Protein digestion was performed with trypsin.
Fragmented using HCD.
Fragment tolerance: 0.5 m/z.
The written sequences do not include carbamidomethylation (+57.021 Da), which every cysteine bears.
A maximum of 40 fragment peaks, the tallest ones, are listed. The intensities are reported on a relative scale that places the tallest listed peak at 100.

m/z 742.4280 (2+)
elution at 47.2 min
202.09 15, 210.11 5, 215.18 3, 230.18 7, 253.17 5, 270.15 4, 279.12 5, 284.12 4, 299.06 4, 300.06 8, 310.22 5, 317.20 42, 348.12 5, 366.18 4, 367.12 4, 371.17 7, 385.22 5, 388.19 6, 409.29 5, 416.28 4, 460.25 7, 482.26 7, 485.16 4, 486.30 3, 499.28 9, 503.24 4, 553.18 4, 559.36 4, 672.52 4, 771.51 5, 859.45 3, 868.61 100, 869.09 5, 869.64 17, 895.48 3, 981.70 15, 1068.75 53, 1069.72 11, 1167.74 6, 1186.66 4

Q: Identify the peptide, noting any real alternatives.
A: SNDVSLPVLVLTAR (confident)

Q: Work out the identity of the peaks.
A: 460.25 -> y4, 559.36 -> y5, 672.52 -> y6, 771.51 -> y7, 868.61 -> y8, 981.70 -> y9, 1068.75 -> y10, 1167.74 -> y11, 202.09 -> b2, 317.20 -> b3, 416.28 -> b4, 503.24 -> b5, 299.06 -> b3-H2O, 300.06 -> b3-NH3, 485.16 -> b5-H2O, 388.19 -> a4, 1069.72 -> y10 iso1